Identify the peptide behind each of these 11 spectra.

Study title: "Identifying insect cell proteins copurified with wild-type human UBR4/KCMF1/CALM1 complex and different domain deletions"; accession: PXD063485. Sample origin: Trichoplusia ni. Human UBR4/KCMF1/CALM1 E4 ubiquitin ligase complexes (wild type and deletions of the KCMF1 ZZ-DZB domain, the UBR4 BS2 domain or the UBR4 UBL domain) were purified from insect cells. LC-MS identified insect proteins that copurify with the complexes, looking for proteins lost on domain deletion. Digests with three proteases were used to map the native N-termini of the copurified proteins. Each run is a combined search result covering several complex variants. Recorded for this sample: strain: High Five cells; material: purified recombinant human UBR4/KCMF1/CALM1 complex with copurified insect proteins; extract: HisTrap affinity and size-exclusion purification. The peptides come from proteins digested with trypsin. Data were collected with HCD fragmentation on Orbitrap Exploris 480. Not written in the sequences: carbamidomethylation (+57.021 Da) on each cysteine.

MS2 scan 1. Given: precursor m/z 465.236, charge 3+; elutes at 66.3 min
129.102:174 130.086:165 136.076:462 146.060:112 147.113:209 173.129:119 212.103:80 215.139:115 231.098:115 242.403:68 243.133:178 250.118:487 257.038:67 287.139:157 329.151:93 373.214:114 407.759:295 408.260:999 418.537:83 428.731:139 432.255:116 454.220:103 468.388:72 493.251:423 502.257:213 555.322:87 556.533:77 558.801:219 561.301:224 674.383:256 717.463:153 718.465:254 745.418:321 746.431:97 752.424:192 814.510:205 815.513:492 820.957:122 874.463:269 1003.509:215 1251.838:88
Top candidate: NYLEEALEREK
P(correct): 0.99
Other possibilities: -
Explained intensity: 51%
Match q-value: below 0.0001
Identified fragments:
* 147.113 = y1
* 432.255 = y3
* 561.301 = y4
* 674.383 = y5
* 745.418 = y6
* 373.214 = y6 2+
* 874.463 = y7
* 1003.509 = y8
* 502.257 = y8 2+
* 558.801 = y9 2+
* 129.102 = y1-H2O
* 130.086 = y1-NH3
* 428.731 = y7-H2O 2+
* 493.251 = y8-H2O 2+
* 250.118 = a2
* 215.139 = LE-CO internal
* 243.133 = LE internal
* 136.076 = imm(Y)

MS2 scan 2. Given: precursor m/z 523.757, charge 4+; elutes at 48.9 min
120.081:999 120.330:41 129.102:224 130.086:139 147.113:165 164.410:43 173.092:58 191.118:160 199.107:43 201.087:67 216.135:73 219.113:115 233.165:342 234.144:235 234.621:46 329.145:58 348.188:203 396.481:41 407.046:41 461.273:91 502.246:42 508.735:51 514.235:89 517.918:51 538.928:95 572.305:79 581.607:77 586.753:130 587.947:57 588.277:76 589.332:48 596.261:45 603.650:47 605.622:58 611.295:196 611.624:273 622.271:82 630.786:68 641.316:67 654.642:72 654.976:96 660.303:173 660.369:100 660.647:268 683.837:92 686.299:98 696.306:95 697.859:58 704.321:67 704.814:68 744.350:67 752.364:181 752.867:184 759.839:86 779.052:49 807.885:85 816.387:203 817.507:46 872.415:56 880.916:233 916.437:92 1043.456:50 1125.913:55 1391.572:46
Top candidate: LFAEQHEREYEAQLNSK
P(correct): 0.99
Other possibilities: -
Explained intensity: 64%
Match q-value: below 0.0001
Identified fragments:
* 147.113 = y1
* 234.144 = y2
* 348.188 = y3
* 461.273 = y4
* 589.332 = y5
* 660.369 = y6
* 683.837 = y11 2+
* 752.364 = y12 2+
* 880.916 = y14 2+
* 916.437 = y15 2+
* 611.295 = y15 3+
* 816.387 = b13 2+
* 129.102 = y1-H2O
* 130.086 = y1-NH3
* 216.135 = y2-H2O
* 572.305 = y5-NH3
* 807.885 = y13-NH3 2+
* 872.415 = y14-NH3 2+
* 233.165 = a2
* 173.092 = AE-CO internal
* 191.118 = FA-CO internal
* 201.087 = AE internal
* 219.113 = FA internal
* 329.145 = AEQ internal
* 120.081 = imm(F)
* 611.624 = y15 3+ M+1
* 752.867 = y12 2+ M+1

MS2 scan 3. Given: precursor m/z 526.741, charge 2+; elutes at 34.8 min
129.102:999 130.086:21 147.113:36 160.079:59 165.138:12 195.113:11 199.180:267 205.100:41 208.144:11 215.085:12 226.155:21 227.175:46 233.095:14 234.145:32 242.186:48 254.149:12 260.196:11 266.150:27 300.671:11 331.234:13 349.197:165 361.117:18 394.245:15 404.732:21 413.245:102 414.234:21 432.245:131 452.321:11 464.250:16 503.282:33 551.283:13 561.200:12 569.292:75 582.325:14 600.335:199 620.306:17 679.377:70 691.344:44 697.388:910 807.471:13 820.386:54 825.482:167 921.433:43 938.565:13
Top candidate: MTEACEALK
P(correct): 0.90
Other possibilities: -
Explained intensity: 35%
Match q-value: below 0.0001
Identified fragments:
* 147.113 = y1
* 260.196 = y2
* 331.234 = y3
* 620.306 = y5
* 691.344 = y6
* 820.386 = y7
* 921.433 = y8
* 233.095 = b2
* 129.102 = y1-H2O
* 130.086 = y1-NH3
* 242.186 = y2-H2O
* 215.085 = b2-H2O
* 205.100 = a2

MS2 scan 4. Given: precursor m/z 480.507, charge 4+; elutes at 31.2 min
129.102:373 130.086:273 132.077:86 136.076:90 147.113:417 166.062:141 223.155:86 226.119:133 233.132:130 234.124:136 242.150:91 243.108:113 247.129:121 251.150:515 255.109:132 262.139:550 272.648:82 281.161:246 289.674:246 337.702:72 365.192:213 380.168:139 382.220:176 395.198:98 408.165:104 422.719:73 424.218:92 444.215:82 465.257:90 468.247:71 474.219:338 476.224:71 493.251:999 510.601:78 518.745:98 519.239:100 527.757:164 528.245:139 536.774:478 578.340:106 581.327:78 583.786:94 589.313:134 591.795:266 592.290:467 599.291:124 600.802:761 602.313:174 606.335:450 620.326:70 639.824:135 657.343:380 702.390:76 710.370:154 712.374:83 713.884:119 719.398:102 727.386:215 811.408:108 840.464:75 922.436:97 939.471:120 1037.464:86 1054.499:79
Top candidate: LHNQLLQAQRDKPDDK
P(correct): 0.99
Other possibilities: -
Explained intensity: 64%
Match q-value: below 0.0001
Identified fragments:
* 147.113 = y1
* 262.139 = y2
* 474.219 = y4
* 602.313 = y5
* 536.774 = y9 2+
* 600.802 = y10 2+
* 657.343 = y11 2+
* 713.884 = y12 2+
* 251.150 = b2
* 365.192 = b3
* 493.251 = b4
* 247.129 = b4 2+
* 606.335 = b5
* 129.102 = y1-H2O
* 130.086 = y1-NH3
* 591.795 = y10-H2O 2+
* 592.290 = y10-NH3 2+
* 476.224 = b4-NH3
* 589.313 = b5-NH3
* 702.390 = b6-NH3
* 223.155 = a2
* 465.257 = a4
* 578.340 = a5
* 242.150 = QL internal
* 243.108 = NQ internal
* 380.168 = HNQ internal

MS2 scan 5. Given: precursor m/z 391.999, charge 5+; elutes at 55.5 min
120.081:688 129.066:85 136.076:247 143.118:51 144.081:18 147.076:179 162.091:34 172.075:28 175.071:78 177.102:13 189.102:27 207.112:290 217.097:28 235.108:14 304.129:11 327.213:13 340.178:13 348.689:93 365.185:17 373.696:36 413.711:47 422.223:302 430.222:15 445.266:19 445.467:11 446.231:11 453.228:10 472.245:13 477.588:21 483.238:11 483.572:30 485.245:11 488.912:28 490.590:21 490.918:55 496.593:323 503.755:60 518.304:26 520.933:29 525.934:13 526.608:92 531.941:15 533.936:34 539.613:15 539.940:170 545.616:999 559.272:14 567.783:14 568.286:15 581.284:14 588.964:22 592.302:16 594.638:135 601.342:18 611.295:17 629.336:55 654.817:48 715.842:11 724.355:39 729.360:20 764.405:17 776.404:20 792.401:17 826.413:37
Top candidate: SSFGLRSSQYPHRMRF
P(correct): 0.99
Other possibilities: -
Explained intensity: 72%
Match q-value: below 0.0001
Identified fragments:
* 453.228 = y3
* 373.696 = y5 2+
* 422.223 = y6 2+
* 503.755 = y7 2+
* 567.783 = y8 2+
* 611.295 = y9 2+
* 654.817 = y10 2+
* 488.912 = y11 3+
* 526.608 = y12 3+
* 545.616 = y13 3+
* 594.638 = y14 3+
* 175.071 = b2
* 592.302 = y4-NH3
* 729.360 = y5-NH3
* 365.185 = y5-NH3 2+
* 826.413 = y6-NH3
* 413.711 = y6-NH3 2+
* 559.272 = y8-NH3 2+
* 724.355 = y11-NH3 2+
* 304.129 = b3-H2O
* 147.076 = a2
* 207.112 = SF-CO internal
* 217.097 = SF-H2O internal
* 235.108 = SF internal
* 327.213 = GLR internal
* 120.081 = imm(F)
* 136.076 = imm(Y)
* 568.286 = y8 2+ M+1

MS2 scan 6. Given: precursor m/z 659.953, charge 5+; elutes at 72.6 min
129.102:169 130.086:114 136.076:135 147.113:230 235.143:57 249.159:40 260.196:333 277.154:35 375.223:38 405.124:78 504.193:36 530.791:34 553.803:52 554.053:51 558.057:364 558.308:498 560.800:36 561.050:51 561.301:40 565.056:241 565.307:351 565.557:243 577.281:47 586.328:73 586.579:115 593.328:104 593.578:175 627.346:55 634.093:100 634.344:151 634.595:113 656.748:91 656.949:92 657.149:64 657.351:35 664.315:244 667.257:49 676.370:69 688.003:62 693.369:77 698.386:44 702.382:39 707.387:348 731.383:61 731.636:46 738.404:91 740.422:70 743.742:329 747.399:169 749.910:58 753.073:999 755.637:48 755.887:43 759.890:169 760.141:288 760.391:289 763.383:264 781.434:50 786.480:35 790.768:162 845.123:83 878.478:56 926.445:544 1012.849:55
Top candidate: TEWRVRAISATNLHLRTNHIYVSSDDIK
P(correct): 0.90
Other possibilities: -
Explained intensity: 44%
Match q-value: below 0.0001
Identified fragments:
* 147.113 = y1
* 260.196 = y2
* 375.223 = y3
* 577.281 = y5
* 664.315 = y6
* 763.383 = y7
* 926.445 = y8
* 693.369 = b12 2+
* 749.910 = b13 2+
* 707.387 = b18 3+
* 753.073 = b19 3+
* 790.768 = b20 3+
* 845.123 = b21 3+
* 1012.849 = b26 3+
* 129.102 = y1-H2O
* 130.086 = y1-NH3
* 627.346 = b11-H2O 2+
* 249.159 = IY-CO internal
* 277.154 = IY internal
* 405.124 = SSDD internal
* 136.076 = imm(Y)

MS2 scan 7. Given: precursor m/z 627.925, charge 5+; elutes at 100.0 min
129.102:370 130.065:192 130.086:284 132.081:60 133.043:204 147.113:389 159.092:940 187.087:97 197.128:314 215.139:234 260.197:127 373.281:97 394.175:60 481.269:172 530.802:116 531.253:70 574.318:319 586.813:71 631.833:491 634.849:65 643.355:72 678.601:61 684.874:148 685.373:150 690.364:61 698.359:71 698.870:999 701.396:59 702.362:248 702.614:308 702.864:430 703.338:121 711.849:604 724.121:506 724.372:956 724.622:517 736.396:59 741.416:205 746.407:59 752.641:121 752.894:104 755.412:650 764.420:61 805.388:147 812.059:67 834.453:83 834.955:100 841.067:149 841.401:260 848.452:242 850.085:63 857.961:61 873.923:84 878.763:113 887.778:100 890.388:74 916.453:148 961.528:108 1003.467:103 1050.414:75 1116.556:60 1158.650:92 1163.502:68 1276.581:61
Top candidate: ELSPALRNRFTEIWCDSVTSREDLLK
P(correct): 0.90
Other possibilities: -
Explained intensity: 49%
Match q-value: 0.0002
Identified fragments:
* 147.113 = y1
* 260.197 = y2
* 373.281 = y3
* 961.528 = y8
* 481.269 = y8 2+
* 530.802 = y9 2+
* 574.318 = y10 2+
* 631.833 = y11 2+
* 711.849 = y12 2+
* 643.355 = b11 2+
* 764.420 = b13 2+
* 129.102 = y1-H2O
* 130.086 = y1-NH3
* 703.338 = y12-NH3 2+
* 698.870 = b12-H2O 2+
* 755.412 = b13-H2O 2+
* 848.452 = b14-H2O 2+
* 215.139 = a2
* 133.043 = imm(C(cam))
* 159.092 = imm(W)

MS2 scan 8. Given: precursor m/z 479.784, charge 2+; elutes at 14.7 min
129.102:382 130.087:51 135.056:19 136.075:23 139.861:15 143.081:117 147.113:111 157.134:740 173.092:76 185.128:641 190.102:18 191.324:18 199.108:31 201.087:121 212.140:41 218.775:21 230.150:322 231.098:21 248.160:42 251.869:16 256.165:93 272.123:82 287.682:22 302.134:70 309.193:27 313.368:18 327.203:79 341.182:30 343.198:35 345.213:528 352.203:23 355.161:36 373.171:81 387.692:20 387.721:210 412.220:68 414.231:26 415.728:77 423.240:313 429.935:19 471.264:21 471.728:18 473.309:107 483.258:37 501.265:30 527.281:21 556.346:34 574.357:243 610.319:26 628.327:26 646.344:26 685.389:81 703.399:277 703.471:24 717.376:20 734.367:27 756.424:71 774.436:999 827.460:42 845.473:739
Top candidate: IAAETKPTK
P(correct): 0.99
Other possibilities: -
Explained intensity: 90%
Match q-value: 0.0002
Identified fragments:
* 147.113 = y1
* 248.160 = y2
* 345.213 = y3
* 473.309 = y4
* 574.357 = y5
* 287.682 = y5 2+
* 703.399 = y6
* 352.203 = y6 2+
* 774.436 = y7
* 387.721 = y7 2+
* 845.473 = y8
* 423.240 = y8 2+
* 185.128 = b2
* 256.165 = b3
* 129.102 = y1-H2O
* 130.087 = y1-NH3
* 230.150 = y2-H2O
* 327.203 = y3-H2O
* 556.346 = y5-H2O
* 685.389 = y6-H2O
* 343.198 = y6-H2O 2+
* 756.424 = y7-H2O
* 827.460 = y8-H2O
* 414.231 = y8-H2O 2+
* 157.134 = a2
* 471.264 = prec-NH3 2+
* 143.081 = AA internal
* 173.092 = AE-CO internal
* 199.108 = PT internal
* 201.087 = AE internal
* 231.098 = ET internal
* 272.123 = AAE internal
* 302.134 = AET internal
* 373.171 = AAET internal

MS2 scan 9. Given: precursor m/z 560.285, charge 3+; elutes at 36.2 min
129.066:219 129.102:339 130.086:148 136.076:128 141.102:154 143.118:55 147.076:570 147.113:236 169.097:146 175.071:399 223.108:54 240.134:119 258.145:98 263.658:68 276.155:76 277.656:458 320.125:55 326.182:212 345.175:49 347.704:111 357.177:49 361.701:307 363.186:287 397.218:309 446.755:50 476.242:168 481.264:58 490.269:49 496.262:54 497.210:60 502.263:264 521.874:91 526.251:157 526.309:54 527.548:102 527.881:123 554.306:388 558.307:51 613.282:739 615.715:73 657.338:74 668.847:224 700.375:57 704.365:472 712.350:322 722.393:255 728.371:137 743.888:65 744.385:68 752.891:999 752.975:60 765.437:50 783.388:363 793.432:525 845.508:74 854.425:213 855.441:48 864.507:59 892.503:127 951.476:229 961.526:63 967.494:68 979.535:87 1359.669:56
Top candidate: SSPASRAAPAAVSYSEK
P(correct): 0.99
Other possibilities: -
Explained intensity: 65%
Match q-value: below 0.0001
Identified fragments:
* 147.113 = y1
* 276.155 = y2
* 363.186 = y3
* 526.251 = y4
* 613.282 = y5
* 712.350 = y6
* 783.388 = y7
* 854.425 = y8
* 951.476 = y9
* 476.242 = y9 2+
* 668.847 = y13 2+
* 704.365 = y14 2+
* 752.891 = y15 2+
* 502.263 = y15 3+
* 175.071 = b2
* 728.371 = b8
* 967.494 = b11
* 129.102 = y1-H2O
* 130.086 = y1-NH3
* 258.145 = y2-H2O
* 345.175 = y3-H2O
* 743.888 = y15-H2O 2+
* 744.385 = y15-NH3 2+
* 147.076 = a2
* 700.375 = a8
* 141.102 = PA-CO internal
* 169.097 = PA internal
* 240.134 = AAP internal
* 554.306 = PASRAA internal
* 136.076 = imm(Y)

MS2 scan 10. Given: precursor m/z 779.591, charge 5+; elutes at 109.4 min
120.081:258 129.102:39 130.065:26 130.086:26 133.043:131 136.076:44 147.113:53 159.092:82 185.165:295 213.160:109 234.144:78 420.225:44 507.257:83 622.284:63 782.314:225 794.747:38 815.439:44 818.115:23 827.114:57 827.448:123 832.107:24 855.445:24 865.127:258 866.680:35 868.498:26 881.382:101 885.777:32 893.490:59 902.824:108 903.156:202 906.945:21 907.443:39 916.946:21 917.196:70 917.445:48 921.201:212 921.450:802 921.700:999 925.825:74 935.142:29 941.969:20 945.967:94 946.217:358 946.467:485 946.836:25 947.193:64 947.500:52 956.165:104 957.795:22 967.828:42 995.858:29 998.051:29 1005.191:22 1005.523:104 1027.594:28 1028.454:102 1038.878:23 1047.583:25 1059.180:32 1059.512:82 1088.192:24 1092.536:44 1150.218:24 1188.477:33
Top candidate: IVGYPIRIDNPRYERNVYLFNLCFVCDSWSK
P(correct): 0.90
Other possibilities: -
Explained intensity: 39%
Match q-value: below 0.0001
Identified fragments:
* 147.113 = y1
* 234.144 = y2
* 420.225 = y3
* 507.257 = y4
* 622.284 = y5
* 782.314 = y6
* 881.382 = y7
* 1028.454 = y8
* 1188.477 = y9
* 213.160 = b2
* 1027.594 = b9
* 827.114 = b20 3+
* 865.127 = b21 3+
* 902.824 = b22 3+
* 956.165 = b23 3+
* 1005.191 = b24 3+
* 129.102 = y1-H2O
* 130.086 = y1-NH3
* 185.165 = a2
* 120.081 = imm(F)
* 133.043 = imm(C(cam))
* 136.076 = imm(Y)
* 159.092 = imm(W)
* 827.448 = b20 3+ M+1
* 903.156 = b22 3+ M+1

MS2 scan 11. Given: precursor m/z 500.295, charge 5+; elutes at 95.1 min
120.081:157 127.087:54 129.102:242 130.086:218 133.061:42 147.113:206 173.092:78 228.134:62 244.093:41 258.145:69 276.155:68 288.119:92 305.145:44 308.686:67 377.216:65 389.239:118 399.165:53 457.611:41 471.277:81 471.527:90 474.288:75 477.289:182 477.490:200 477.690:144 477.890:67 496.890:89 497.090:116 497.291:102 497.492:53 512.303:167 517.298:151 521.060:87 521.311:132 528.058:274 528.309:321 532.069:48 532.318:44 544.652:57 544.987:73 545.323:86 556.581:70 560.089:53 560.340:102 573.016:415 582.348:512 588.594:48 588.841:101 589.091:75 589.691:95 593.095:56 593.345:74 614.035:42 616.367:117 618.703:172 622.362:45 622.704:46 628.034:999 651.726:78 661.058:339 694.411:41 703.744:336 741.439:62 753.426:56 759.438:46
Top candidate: DQLRNLARAILRNPIHVQLEK
P(correct): 0.99
Other possibilities: -
Explained intensity: 62%
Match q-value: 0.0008
Identified fragments:
* 147.113 = y1
* 276.155 = y2
* 389.239 = y3
* 517.298 = y4
* 616.367 = y5
* 308.686 = y5 2+
* 753.426 = y6
* 377.216 = y6 2+
* 477.289 = y20 5+
* 244.093 = b2
* 474.288 = b12 3+
* 512.303 = b13 3+
* 544.652 = b14 3+
* 582.348 = b15 3+
* 628.034 = b16 3+
* 661.058 = b17 3+
* 703.744 = b18 3+
* 741.439 = b19 3+
* 129.102 = y1-H2O
* 130.086 = y1-NH3
* 258.145 = y2-H2O
* 759.438 = b13-NH3 2+
* 496.890 = prec-NH3 5+
* 228.134 = NL internal
* 477.490 = y20 5+ M+1
* 477.690 = y20 5+ M+2
* 477.890 = y20 5+ M+3
* 497.090 = prec-NH3 5+ M+1
* 497.291 = prec-NH3 5+ M+2
* 497.492 = prec-NH3 5+ M+3
* 544.987 = b14 3+ M+1
* 545.323 = b14 3+ M+2